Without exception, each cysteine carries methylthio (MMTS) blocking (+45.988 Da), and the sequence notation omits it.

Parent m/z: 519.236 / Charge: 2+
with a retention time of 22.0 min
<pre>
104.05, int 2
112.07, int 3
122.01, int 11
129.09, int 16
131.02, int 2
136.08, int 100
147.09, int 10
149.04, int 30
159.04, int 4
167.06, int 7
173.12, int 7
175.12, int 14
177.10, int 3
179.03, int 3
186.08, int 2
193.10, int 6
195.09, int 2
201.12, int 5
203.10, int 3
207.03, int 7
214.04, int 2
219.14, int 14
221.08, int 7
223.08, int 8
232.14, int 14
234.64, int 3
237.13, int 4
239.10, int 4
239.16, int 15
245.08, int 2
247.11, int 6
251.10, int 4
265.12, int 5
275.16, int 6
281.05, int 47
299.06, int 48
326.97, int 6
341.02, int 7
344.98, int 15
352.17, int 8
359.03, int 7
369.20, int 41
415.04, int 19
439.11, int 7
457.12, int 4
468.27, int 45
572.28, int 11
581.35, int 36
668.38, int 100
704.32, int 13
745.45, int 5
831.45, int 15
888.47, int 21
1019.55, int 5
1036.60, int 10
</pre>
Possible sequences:
- CGYSLVHGR | 99%
Modified residues: only the fixed ones
Formula: C43H68N14O12S2
Theoretical neutral mass: 1036.4583 Da
Bonds covered: 8 of 8
Matched peaks: 122.01 a1, 136.08 Imm-Y, 175.12 y1, 179.03 a2, 195.09 internal HG, 201.12 internal SL, 207.03 b2, 232.14 y2, 234.64 y4++, 237.13 internal VH, 251.10 internal YS, 352.17 y3-NH3, 369.20 y3, 439.11 b4-H2O, 457.12 b4, 468.27 y4, 581.35 y5, 668.38 y6, 831.45 y7, 888.47 y8

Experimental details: The sample was obtained from Acipenser baerii. Enzyme: trypsin. MS used: Orbitrap Exploris 480.